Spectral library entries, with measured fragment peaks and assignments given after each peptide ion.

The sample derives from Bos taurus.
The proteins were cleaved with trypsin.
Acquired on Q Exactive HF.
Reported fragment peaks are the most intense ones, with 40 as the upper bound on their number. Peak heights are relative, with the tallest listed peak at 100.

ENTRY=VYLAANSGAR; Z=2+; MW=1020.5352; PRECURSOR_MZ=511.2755
• 72.0770,"12"
• 72.0812,"100" <immonium V>
• 84.0448,"16"
• 84.0812,"60"
• 86.0967,"74" <immonium L/I>
• 102.0550,"16"
• 110.0714,"18"
• 120.0808,"12"
• 129.1022,"40"
• 130.0860,"14"
• 136.0758,"45" <immonium Y>
• 143.1176,"18"
• 147.1127,"47"
• 175.1191,"21" <y1+>
• 212.9702,"31"
• 215.1033,"12"
• 227.1005,"11"
• 235.1440,"59" <a2+>
• 249.1600,"12"
• 263.1381,"38" <b2+>
• 294.1810,"9"
• 303.1765,"24" <y3+>
• 327.1767,"8"
• 328.1805,"10"
• 334.2080,"12"
• 384.7153,"27"
• 409.1483,"9"
• 465.9340,"9"
• 469.7461,"11"
• 501.7570,"10"
• 504.2533,"11" <y5+>
• 565.2713,"10"
• 575.2891,"23" <y6+>
• 612.3191,"13"
• 646.3284,"39" <y7+>
• 667.4118,"25"
• 759.4039,"39" <y8+>
• 893.5083,"13"
• 923.3784,"13"
• 940.6507,"10"
Estimated confidence: very high, 99%

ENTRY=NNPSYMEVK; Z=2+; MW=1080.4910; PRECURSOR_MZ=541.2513
• 84.0450,"11" <immonium E-H2O>
• 84.0811,"19" <immonium K-NH3>
• 86.0968,"60"
• 87.0554,"14" <a1+>
• 101.0712,"15"
• 110.0711,"7"
• 120.0808,"20"
• 129.1024,"28" <y1-H2O+>
• 130.0863,"8" <y1-NH3+>
• 136.0748,"10" <immonium Y>
• 143.1164,"7"
• 147.1125,"11" <y1+>
• 175.1185,"17"
• 184.0717,"19"
• 195.0396,"7"
• 201.1234,"9"
• 212.0660,"21" <b2-NH3+>
• 212.9731,"20"
• 221.1284,"100"
• 229.0924,"20" <b2+>
• 242.1508,"10"
• 246.1800,"9" <y2+>
• 249.1232,"22"
• 300.1542,"14"
• 306.1434,"13"
• 309.1183,"7" <b3-NH3+>
• 315.1287,"14"
• 383.1923,"11"
• 427.2103,"21" <y7++>
• 463.7541,"14"
• 467.2051,"9"
• 505.2547,"9"
• 506.2612,"9" <y4+>
• 633.3155,"11"
• 669.3277,"10" <y5+>
• 704.3486,"21"
• 756.3522,"10" <y6+>
• 832.4057,"46"
• 853.4146,"26" <y7+>
• 854.4031,"7"
Estimated confidence: very high, 99%

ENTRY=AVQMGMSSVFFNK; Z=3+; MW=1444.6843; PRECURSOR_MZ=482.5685
• 101.0713,"27" <immonium Q>
• 102.0550,"21"
• 104.0527,"31" <immonium M>
• 120.0808,"94" <immonium F>
• 129.1021,"53" <y1-H2O+>
• 130.0864,"17" <y1-NH3+>
• 136.0759,"14"
• 143.1178,"84" <a2+>
• 147.1127,"39" <y1+>
• 159.1130,"14"
• 171.1125,"38" <b2+>
• 173.1291,"16"
• 199.1803,"79"
• 201.1234,"13"
• 215.1388,"14"
• 226.1187,"21"
• 227.1756,"22"
• 244.1296,"20" <y2-NH3+>
• 261.1554,"60" <y2+>
• 262.1536,"15"
• 267.1486,"15" <internal FF-CO>
• 278.1494,"14" <y4++>
• 295.1442,"13" <internal FF>
• 299.1713,"30" <b3+>
• 303.5766,"14"
• 355.1426,"17"
• 408.2230,"53" <y3+>
• 487.2341,"18" <b5+>
• 555.2917,"100" <y4+>
• 588.3378,"26"
• 625.3106,"18"
• 641.3617,"22"
• 662.3100,"17"
• 702.4221,"14"
• 724.3928,"13"
• 725.4020,"19"
• 738.4021,"79"
• 741.3888,"14" <y6+>
• 742.4084,"19"
• 828.4290,"13" <y7+>
Estimated confidence: very high, 99%